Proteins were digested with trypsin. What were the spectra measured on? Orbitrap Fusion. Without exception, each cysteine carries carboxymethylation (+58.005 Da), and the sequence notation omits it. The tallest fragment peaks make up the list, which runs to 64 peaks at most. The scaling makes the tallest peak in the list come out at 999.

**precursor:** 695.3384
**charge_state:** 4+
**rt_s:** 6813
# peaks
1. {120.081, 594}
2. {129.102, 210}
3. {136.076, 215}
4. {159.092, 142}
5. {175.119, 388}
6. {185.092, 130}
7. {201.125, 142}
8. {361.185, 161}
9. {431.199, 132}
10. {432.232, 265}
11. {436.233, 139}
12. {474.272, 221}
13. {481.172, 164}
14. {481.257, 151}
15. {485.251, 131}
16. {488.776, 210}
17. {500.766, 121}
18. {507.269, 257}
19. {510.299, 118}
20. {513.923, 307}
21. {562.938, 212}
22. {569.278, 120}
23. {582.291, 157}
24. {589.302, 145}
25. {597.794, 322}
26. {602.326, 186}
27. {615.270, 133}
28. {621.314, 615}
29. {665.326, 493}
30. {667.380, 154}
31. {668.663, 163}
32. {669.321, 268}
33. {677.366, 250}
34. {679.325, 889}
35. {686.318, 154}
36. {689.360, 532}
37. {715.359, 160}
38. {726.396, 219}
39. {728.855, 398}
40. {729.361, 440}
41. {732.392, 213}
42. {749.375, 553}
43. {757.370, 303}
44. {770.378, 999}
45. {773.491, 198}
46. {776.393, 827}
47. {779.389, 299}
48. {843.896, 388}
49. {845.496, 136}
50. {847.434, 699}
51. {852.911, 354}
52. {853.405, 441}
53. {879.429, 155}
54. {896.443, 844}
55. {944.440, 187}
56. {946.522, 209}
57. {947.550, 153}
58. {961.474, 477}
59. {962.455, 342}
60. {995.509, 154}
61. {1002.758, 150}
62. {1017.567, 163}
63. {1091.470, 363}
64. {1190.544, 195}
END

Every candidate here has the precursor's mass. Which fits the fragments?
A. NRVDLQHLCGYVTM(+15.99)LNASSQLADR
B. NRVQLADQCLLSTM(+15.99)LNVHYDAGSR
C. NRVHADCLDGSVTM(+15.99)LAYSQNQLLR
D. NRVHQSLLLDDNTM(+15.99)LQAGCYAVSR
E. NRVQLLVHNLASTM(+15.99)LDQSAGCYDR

NRVDLQHLCGYVTM(+15.99)LNASSQLADR, option A. Compare the matched b and y ions: 18 for A, 1 for B, 3 for C, 2 for D and 1 for E.

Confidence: 99%
Explained peaks:
immonium Y	136.076
y1	175.119
int(VT)	201.125
y3	361.185
b7^2+	432.232
y4	474.272
b4	485.251
b8^2+	488.776
b9^2+	569.278
b10^2+	597.794
y5	602.326
b11^2+	679.325
y6	689.360
b6	726.396
b12^2+	728.855
b12^2+ M+1	729.361
b13-18^2+	770.378
y7	776.393
b13^2+	779.389
b14-18^2+	843.896
y8	847.434
b14^2+	852.911
y9-17	944.440
y9	961.474
Another precursor seems to contribute: DKNEQAFEEVFQNANFR, charge 3, m/z 695.99; its peaks: y3 436.233, y4 507.269, y5 621.314, b6 686.318, y6 749.375, y7 896.443, y8 995.509, b9 1091.470, b10 1190.544